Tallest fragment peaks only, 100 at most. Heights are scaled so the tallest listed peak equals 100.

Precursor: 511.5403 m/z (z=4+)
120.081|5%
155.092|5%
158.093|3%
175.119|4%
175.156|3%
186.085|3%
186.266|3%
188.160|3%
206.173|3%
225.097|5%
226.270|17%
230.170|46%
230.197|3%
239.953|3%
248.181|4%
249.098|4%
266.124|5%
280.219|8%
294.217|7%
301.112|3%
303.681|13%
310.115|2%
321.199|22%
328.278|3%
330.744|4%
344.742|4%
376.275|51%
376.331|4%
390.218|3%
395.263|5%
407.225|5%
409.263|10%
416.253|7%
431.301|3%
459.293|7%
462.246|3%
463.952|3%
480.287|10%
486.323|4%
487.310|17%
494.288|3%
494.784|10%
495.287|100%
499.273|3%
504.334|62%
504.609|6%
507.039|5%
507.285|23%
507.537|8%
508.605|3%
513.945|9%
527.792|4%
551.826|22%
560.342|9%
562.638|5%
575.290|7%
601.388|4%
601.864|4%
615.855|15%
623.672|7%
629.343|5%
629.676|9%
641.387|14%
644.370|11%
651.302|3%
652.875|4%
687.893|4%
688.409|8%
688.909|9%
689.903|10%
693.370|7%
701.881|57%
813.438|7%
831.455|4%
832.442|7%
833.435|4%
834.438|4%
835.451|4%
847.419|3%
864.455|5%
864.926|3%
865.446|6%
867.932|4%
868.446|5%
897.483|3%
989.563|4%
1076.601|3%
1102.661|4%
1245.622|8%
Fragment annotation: y1 +K[TMT6plex] (376.28); y2 +Q (504.33); y3 +H (641.39); y3(2+) (321.20); y5 +GD (813.44); y5(2+) (407.23); y7(2+) +LQ (527.79); b1(2+) +[TMT6plex]-K[TMT6plex] (294.22); b2(2+) +T (344.74); b3(2+) +E (409.26); b5 +GD (989.56); b5(2+) (495.29); b6 +L (1102.66); b6(2+) (551.83); b7(2+) +Q (615.86); b8(2+) +G (644.37); b9(2+) +D (701.88); b10(3+) +H (513.95); b11(2+) +Q (834.44); y2-H2O (486.32); y2-NH3 (487.31); y6-H2O(2+) (462.25); b9-NH3(2+) (693.37); precursor-H2O(4+) (507.04); precursor-NH3(4+) (507.29); internal QG-CO (158.09); internal QG (186.09); internal HQ (266.12); internal QGD (301.11); internal GDH (310.12); cleaved tag (230.17); precursor-NH3(4+)+i (507.54)
Possible peptides: {"[TMT6plex]-K[TMT6plex]TEGDLQGDHQK[TMT6plex]": "99%"}
Mods: a TMT 6/10/11-plex tag on the N-terminus, a TMT 6/10/11-plex tag on K1 and a TMT 6/10/11-plex tag on K12 | Molecular formula: C79[13C]12H150N21[15N]3O28 | Monoisotopic mass: 2042.1365 Da | Precursor error: -2.2 ppm | Explained intensity: 64% | Protein match: Complex I intermediate-associated protein 30, mitochondrial (NDUFAF1, Q9Y375) | Protein positions: 54-65 | Taxon: Homo sapiens

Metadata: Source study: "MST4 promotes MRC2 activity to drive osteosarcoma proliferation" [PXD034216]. organism=Homo sapiens. Sample conditions: strain: SaOS-2; material: osteosarcoma cells; tmt mix: MST4 overexpression and empty vector control, three replicates each. Enzyme: trypsin. Spectra from Orbitrap Fusion, fragmentation method HCD.